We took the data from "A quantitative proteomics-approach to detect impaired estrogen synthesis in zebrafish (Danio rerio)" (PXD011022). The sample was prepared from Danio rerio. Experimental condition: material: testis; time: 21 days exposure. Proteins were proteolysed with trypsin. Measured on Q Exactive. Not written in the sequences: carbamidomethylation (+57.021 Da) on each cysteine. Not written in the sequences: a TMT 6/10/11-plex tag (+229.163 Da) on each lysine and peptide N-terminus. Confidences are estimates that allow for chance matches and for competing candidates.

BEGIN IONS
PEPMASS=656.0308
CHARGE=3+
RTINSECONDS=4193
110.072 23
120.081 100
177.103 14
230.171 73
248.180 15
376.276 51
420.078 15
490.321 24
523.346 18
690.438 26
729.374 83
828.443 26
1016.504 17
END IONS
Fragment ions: Imm-F 120.081; tag ion 230.171; y1 376.276; y2 490.321; y4 690.438; b4 729.374; b5 828.443; b7 1016.504
Candidate sequences:
1. QQQDVMGFLTVNK - 99%
PTMs: only the fixed ones; Calculated monoisotopic mass: 1965.0759 Da; Precursor mass error: -2.7 ppm; Explained intensity: 82%; Source protein: SH3 domain-binding glutamic acid-rich-like protein (sh3bgrl, Q7T2A8); Protein positions: 19-31; Taxon: Danio rerio; Observed mass: 1965.071 Da; Residues whose order the peaks leave open: Q1-D4, M6-G7, F8-L9, T10-V11